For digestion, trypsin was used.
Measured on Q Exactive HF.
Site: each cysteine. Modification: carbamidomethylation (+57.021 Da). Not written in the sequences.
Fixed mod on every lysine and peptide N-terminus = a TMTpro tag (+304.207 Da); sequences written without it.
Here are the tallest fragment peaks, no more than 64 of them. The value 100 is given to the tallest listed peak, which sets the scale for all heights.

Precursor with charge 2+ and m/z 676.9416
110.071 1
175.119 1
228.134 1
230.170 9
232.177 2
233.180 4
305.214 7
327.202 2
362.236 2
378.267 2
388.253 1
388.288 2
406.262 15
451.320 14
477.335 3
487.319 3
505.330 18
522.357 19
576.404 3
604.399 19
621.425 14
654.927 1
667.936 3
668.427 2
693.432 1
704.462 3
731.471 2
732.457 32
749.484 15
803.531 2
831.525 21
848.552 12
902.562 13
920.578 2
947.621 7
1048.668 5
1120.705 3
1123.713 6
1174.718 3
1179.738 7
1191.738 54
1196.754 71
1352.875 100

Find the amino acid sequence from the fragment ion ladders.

The precursor ion at m/z 676.9416 carries charge 2+, so its neutral mass is 1351.869 Da.

With water plus a proton (19.018) as the starting point, the y ladder from the C-terminus reads:
y1 451.320: +432.302 = K(+304.21)
y2 522.357: +71.037 = A
y3 621.425: +99.068 = V
y4 749.484: +128.059 = Q
y5 848.552: +99.068 = V
y6 947.621: +99.069 = V
Whole peptide (MH+) minus the last y ion: 405.25 = T with the terminal +304.21

With a proton (1.007) as the starting point, the b ladder from the N-terminus reads:
b1 406.262: +405.255 = T with the terminal +304.21
b2 505.330: +99.068 = V
b3 604.399: +99.069 = V
b4 732.457: +128.058 = Q
b5 831.525: +99.068 = V
b6 902.562: +71.037 = A
Spacing between the final b ion and MH+ minus water: 432.30 = K(+304.21)

Assigned peptide TVVQVAK, theoretical mass 1351.868 Da.

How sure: confident, 99%
Peak assignments: 451.32 = y1; 522.36 = y2; 621.43 = y3; 749.48 = y4; 848.55 = y5; 947.62 = y6; 406.26 = b1; 505.33 = b2; 604.40 = b3; 732.46 = b4; 831.53 = b5; 902.56 = b6; 731.47 = y4-H2O; 487.32 = b2-H2O; 378.27 = a1; 477.34 = a2; 576.40 = a3; 704.46 = a4; 803.53 = a5; 667.94 = precursor-H2O++; 668.43 = precursor-NH3++; 1352.88 = precursor; 228.13 = VQ internal; 327.20 = VVQ internal; 305.21 = whole tag